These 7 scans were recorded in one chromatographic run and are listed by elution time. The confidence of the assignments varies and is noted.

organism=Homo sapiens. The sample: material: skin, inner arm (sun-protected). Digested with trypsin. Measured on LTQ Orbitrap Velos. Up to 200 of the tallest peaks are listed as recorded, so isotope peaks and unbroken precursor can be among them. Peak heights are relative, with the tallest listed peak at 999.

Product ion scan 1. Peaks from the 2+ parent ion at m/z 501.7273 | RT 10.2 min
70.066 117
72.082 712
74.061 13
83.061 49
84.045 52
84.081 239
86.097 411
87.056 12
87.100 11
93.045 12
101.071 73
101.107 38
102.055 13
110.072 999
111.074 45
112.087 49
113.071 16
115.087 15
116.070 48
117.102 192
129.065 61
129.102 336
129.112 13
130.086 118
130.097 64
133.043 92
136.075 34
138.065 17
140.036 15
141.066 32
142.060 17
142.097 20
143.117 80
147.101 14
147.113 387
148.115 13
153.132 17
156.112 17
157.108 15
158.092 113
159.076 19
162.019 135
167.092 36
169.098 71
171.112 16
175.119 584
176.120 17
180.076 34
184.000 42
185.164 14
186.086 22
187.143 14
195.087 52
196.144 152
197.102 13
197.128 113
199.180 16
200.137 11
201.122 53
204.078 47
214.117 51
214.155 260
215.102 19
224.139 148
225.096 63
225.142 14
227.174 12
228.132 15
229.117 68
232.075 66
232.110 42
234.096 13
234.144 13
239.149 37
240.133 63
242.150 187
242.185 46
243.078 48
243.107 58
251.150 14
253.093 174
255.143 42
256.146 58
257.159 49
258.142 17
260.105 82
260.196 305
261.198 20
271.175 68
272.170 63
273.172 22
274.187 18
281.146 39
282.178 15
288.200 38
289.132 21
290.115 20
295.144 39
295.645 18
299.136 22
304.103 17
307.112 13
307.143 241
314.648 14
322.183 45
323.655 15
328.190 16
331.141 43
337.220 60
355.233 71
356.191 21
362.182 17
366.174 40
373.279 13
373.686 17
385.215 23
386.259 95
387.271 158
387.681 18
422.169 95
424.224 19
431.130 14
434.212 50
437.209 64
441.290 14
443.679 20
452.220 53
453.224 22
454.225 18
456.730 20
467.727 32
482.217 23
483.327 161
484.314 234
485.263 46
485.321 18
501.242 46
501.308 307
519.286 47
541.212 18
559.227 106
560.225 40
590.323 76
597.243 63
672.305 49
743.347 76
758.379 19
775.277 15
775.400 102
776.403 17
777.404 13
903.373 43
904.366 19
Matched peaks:
y1+ +K	147.113
y2+ +C(cam)	307.143
y3+ +D	422.169
y4+ +H	559.227
y5+ +L	672.305
y6+ +A	743.347
y7+ +C(cam)	903.373
b2+ +VC(cam)	260.105
b3+ +A	331.141
y1-H2O+	129.102
y1-NH3+	130.086
y2-H2O+	289.132
y2-NH3+	290.115
y4-H2O+	541.212
y7-NH3++	443.679
a2+	232.110
internal LHD	366.174
internal C(cam)ALH	482.217
immonium V	72.082
immonium K-NH3	84.081
immonium L/I	86.097
immonium K	101.107
immonium H	110.072
immonium C(cam)	133.043
immonium L/I iso1	87.100
immonium H iso1	111.074
y1+ iso1	148.115
Likeliest peptide: VC(cam)ALHDC(cam)K (99%)
Modifications: carbamidomethylation on C2 and carbamidomethylation on C7
Calculated mass: 1001.4423 Da
Precursor error: -2.2 ppm
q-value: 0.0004
Source protein: Collagen alpha-5(VI) chain (COL6A5, A8TX70)

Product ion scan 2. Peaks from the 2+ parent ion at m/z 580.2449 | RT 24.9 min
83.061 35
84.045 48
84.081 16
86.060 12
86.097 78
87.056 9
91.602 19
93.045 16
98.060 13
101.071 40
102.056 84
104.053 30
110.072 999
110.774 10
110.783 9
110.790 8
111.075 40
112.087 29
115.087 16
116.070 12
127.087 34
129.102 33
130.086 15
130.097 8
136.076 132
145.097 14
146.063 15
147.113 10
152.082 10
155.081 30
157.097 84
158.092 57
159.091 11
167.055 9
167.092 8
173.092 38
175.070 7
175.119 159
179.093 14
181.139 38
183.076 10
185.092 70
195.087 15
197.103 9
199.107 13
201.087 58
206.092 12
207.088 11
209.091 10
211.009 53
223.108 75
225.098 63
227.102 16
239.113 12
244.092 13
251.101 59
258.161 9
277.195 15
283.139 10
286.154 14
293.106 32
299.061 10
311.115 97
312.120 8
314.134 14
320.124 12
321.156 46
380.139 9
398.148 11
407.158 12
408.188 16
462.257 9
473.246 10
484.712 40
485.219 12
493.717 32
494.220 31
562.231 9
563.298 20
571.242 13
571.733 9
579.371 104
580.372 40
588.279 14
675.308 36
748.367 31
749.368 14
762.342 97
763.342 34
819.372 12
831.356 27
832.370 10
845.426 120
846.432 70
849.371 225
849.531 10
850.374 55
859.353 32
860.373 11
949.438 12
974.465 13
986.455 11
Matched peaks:
y1+ +R	175.119
y4+ +YSY	588.279
y5+ +S	675.308
y6+ +S	762.342
y7+ +S	849.371
y8++ +H	493.717
b2+ +(ac)-MH	311.115
b3+ +S	398.148
y1-NH3+	158.092
y2-NH3+	321.156
y3-NH3+	408.188
y7-H2O+	831.356
y8-H2O++	484.712
b2-H2O+	293.106
b3-H2O+	380.139
a1+	146.063
prec-H2O++	571.242
prec-NH3++	571.733
internal SS	175.070
internal HS-CO	197.103
internal HS-H2O	207.088
internal SY-CO	223.108
internal HS	225.098
internal SY	251.101
immonium M	104.053
immonium H	110.072
immonium R-NH3	112.087
immonium Y	136.076
b2+ iso1	312.120
y8++ iso1	494.220
y6+ iso1	763.342
y7+ iso1	850.374
Likeliest peptide: (ac)-MHSSSYSYR (99%)
Modifications: acetylation on the N-terminus
Calculated mass: 1158.4764 Da
Precursor error: -1.0 ppm
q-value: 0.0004
Further peaks fit a co-eluting peptide: SPEPGQTWTR/2 at m/z 579.78, with b2+ 185.092, b3+ 314.134, y6+ 748.367, y7+ 845.426, y8+ 974.465

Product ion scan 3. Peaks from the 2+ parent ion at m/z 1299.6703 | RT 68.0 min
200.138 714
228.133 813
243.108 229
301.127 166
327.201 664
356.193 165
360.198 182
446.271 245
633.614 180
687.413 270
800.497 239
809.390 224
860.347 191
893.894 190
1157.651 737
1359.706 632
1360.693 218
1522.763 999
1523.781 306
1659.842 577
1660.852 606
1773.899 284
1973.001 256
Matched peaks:
y4+	446.271
y6+ +IQ	687.413
y7+ +I	800.497
y10+ +EVE	1157.651
y12+ +SD	1359.706
y13+ +Y	1522.763
y14+ +H	1659.842
b2+ +NL	228.133
b3+ +V	327.201
b8-NH3+	809.390
a2+	200.138
internal NAG	243.108
internal WN	301.127
y14+ iso1	1660.852
Likeliest peptide: NLVWNAGALHYSDEVEIIQGLTR (90%)
Modifications: none
Calculated mass: 2597.3238 Da
Precursor error: +0.9 ppm
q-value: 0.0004
Source protein: Collagen alpha-1(VI) chain (COL6A1, P12109)

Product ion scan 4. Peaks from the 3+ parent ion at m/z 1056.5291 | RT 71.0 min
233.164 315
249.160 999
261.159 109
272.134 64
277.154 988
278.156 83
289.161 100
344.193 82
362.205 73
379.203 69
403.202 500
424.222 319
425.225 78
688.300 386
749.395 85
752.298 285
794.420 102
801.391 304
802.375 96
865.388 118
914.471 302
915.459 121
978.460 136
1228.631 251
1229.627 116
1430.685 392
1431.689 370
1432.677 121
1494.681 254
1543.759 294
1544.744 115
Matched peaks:
y2+ +NR	289.161
y3+ +N	403.202
y6+ +SM(ox)D	752.298
y7+ +L	865.388
y8+ +I	978.460
y13+	1494.681
y24+++	915.459
b2+ +YL	277.154
b3+ +F	424.222
y2-NH3+	272.134
y6-CH4SO+	688.300
y8-CH4SO+	914.471
y11-CH4SO+	1228.631
y13-CH4SO+	1430.685
y14-CH4SO+	1543.759
a2+	249.160
internal LF-CO	233.164
internal LF	261.159
internal FLT-H2O	344.193
internal FLT	362.205
b2+ iso1	278.156
b3+ iso1	425.225
y11-CH4SO+ iso1	1229.627
y13-CH4SO+ iso1	1431.689
Likeliest peptide: YLFLTELSQVQTHISDTNVILSM(ox)DNNR (90%)
Modifications: oxidation on M23
Calculated mass: 3166.5605 Da
Precursor error: +1.6 ppm
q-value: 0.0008
Source protein: Keratin, type II cytoskeletal 1b (KRT77, Q7Z794)

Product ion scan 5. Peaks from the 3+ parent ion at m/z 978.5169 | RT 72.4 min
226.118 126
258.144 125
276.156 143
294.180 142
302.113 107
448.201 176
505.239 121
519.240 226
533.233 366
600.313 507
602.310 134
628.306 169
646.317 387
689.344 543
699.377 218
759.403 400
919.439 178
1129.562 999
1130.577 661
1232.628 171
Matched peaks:
y2+ +EK	276.156
y4+ +GD	448.201
y5+ +A	519.240
y7+ +GL	689.344
y9+ +TE	919.439
y11+ +PL	1129.562
b5+	600.313
b6+ +V	699.377
y2-H2O+	258.144
internal PGA	226.118
internal WD	302.113
internal PGASGY	533.233
Likeliest peptide: VKWDAVPGASGYLILYAPLTEGLAGDEK (90%)
Modifications: none
Calculated mass: 2932.5222 Da
Precursor error: +2.3 ppm
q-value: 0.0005
Source protein: Collagen alpha-1(XIV) chain (COL14A1, Q05707)

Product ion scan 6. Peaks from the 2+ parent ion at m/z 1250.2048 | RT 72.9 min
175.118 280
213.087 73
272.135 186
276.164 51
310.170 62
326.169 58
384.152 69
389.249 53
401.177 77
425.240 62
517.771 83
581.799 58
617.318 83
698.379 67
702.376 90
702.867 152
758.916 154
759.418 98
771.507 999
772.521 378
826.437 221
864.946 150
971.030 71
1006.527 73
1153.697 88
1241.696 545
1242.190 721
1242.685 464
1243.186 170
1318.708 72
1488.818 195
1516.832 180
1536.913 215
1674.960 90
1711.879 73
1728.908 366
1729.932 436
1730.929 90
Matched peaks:
y1+ +R	175.118
y2+ +T	276.164
y3+ +L	389.249
y7+	771.507
y11+	1153.697
y16+	1536.913
b2+ +RD	272.135
b3+ +E	401.177
b6+ +LLA	698.379
b7+ +Q	826.437
b12++	617.318
b14++ +LG	702.376
b15+ +L	1516.832
b15++	758.916
b17+ +PD	1728.908
b17++	864.946
b19++ +LV	971.030
b3-NH3+	384.152
b17-NH3+	1711.879
a15+	1488.818
prec-NH3++	1241.696
internal PD	213.087
internal LPD	326.169
internal PDLV	425.240
b15++ iso1	759.418
prec-NH3++ iso1	1242.190
prec-NH3++ iso2	1242.685
prec-NH3++ iso3	1243.186
Likeliest peptide: RDELLAQHAAGALGLPDLVAVLTR (99%)
Modifications: none
Calculated mass: 2498.3969 Da
Precursor error: -0.7 ppm
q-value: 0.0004
Source protein: Epiplakin (EPPK1, P58107)

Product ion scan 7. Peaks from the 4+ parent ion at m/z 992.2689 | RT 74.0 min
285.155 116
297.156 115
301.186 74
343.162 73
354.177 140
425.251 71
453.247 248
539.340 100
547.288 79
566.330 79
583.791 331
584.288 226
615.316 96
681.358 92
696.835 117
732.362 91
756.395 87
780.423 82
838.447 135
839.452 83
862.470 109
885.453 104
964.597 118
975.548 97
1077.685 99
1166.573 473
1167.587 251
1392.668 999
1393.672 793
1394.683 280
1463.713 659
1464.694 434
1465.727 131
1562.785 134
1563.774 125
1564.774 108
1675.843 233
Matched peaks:
y7+	838.447
y10+ +PAC(cam)	1166.573
y10++	583.791
y12+ +PE	1392.668
y12++	696.835
y13+ +A	1463.713
y13++	732.362
y14+ +V	1562.785
y15+ +L	1675.843
b7+	756.395
b8+ +E	885.453
internal QGV	285.155
internal PAQ	297.156
internal PAQG	354.177
internal PAQGV	453.247
internal PAQGVL	566.330
y10++ iso1	584.288
y7+ iso1	839.452
y12+ iso1	1393.672
y12+ iso2	1394.683
Likeliest peptide: ALGQSWLEVQLATGGLVDPAQGVLVAPEPAC(cam)HQGLLDR (60%); or something else (40%)